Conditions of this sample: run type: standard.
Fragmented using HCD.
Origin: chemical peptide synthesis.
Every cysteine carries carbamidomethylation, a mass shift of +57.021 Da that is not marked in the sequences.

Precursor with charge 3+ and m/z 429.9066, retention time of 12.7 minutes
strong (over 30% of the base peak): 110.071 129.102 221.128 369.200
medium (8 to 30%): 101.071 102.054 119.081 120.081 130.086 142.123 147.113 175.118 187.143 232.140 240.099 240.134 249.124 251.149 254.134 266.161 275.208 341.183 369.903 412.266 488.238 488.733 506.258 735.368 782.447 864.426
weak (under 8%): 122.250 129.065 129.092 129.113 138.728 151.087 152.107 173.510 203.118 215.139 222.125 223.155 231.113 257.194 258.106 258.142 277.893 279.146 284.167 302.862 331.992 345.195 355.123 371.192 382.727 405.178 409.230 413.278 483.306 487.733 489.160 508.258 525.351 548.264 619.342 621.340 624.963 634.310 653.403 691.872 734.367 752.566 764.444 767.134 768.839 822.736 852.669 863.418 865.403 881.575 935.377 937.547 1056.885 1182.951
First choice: EKTFEQLHKK (almost certain, 99%)
PTMs: none
Chemical formula: C58H94N16O17
Matched intensity: 41%
Measured neutral mass: 1286.698 Da
Annotated peaks:
mz,ion
101.071,Q immonium
102.054,a1
110.071,H immonium
120.081,F immonium
129.102,y1-H2O
130.086,y1-NH3
147.113,y1
240.134,b2-H2O
257.194,y2-H2O
258.142,b2
275.208,y2
341.183,b3-H2O
371.192,int(EQL)
382.727,y6-H2O^2
405.178,int(FEQ)
412.266,y3
506.258,b4
525.351,y4
653.403,y5
764.444,y6-H2O
782.447,y6